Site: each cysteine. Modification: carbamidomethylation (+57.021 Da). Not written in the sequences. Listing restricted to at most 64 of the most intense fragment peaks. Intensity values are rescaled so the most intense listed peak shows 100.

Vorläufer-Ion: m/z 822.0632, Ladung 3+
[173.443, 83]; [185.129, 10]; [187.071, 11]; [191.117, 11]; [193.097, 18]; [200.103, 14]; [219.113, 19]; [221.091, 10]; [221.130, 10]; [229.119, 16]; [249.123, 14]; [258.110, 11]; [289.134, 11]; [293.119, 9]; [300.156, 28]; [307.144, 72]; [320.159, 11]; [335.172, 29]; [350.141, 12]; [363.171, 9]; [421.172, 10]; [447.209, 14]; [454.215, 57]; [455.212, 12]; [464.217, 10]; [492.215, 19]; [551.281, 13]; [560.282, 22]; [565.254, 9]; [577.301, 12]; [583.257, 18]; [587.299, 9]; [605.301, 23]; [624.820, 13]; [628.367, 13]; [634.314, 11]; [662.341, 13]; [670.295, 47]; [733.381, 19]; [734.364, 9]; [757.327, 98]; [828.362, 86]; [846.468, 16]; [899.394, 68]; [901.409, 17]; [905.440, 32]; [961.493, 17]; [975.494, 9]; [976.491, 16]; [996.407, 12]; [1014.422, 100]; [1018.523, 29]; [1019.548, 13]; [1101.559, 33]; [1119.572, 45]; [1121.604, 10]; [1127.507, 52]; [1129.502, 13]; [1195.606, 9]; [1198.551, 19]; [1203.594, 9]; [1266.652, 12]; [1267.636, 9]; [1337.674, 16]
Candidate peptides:
1. AAGYELGKDITFALDAASSEFCK 99%
PTMs: only the fixed ones | Formula: C109H166N26O37S | Precursor mass error: +2.0 ppm | Bonds covered: 17 of 22 | Order taken from the database: A1-G3, G7-D9, C22-K23
Peak annotations:
| m/z | ion |
|---|---|
| 1014.422 | y9 |
| 757.327 | y6 |
| 828.362 | y7 |
| 307.144 | y2 |
| 899.394 | y8 |
| 454.215 | y3 |
| 1127.507 | y10 |
| 670.295 | y5 |
| 1119.572 | b11 |
| 1101.559 | b11-H2O |
| 905.440 | b9 |
| 335.172 | a4 |
| 1018.523 | b10 |
| 300.156 | int. ELG |
| 605.301 | b6 |
| 560.282 | b11^2+ |
| 1198.551 | y11 |
| 492.215 | b5 |
| 219.113 | int. FA |
| 583.257 | y4 |
| 193.097 | int. GY-CO |
| 229.119 | int. DI |
| 1337.674 | b13 |
| 200.103 | b3 |
| 249.123 | int. TF |
| 624.820 | b12-H2O^2+ |
| 551.281 | b11-H2O^2+ |
| 1266.652 | b12 |
| 577.301 | a6 |
| 996.407 | y9-H2O |
| 187.071 | int. DA |
| 191.117 | int. FA-CO |
| 258.110 | int. DAA |
| 289.134 | y2-H2O |
| 421.172 | int. AGYE |
| 464.217 | a5 |
| 221.091 | int. GY |
| 221.130 | int. TF-CO |
| 185.129 | int. AL |
| 565.254 | y4-H2O |
| 363.171 | b4 |

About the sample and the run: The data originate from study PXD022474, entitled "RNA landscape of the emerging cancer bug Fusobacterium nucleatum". Origin (species): Fusobacterium nucleatum subsp. nucleatum ATCC 23726. Digestion enzyme: trypsin. Peptides were fragmented with HCD and the spectra were recorded on Orbitrap Fusion.